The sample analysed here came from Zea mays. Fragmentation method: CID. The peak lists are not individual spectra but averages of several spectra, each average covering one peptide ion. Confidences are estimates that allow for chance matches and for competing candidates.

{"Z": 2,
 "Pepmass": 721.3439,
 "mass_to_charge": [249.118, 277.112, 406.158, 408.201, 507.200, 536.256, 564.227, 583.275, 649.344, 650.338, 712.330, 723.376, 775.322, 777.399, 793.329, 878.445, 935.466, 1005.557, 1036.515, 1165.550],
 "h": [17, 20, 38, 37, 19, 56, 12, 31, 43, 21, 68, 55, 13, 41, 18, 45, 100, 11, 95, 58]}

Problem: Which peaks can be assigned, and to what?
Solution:
m/z 408.201: y4
m/z 536.256: y5
m/z 649.344: y6
m/z 777.399: y7
m/z 878.445: y8
m/z 935.466: y9
m/z 1036.515: y10
m/z 1165.550: y11
m/z 583.275: y11^2
m/z 277.112: b2
m/z 406.158: b3
m/z 507.200: b4
m/z 564.227: b5
m/z 793.329: b7
m/z 775.322: b7-H2O
m/z 249.118: a2
m/z 712.330: p-H2O^2
m/z 650.338: y6 13C

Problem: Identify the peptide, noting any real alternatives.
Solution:
1) FEETGTQIQSSSK 0.99

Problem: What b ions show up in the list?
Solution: b2, b3, b4, b5 and b7.

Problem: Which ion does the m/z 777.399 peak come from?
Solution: Ion y7 is the peak at m/z 777.399: the last 7 residues (QIQSSSK), charge 1+.

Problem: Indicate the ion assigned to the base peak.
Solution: You are looking at y9 at m/z 935.466, which corresponds to the last 9 residues (GTQIQSSSK), charge 1+.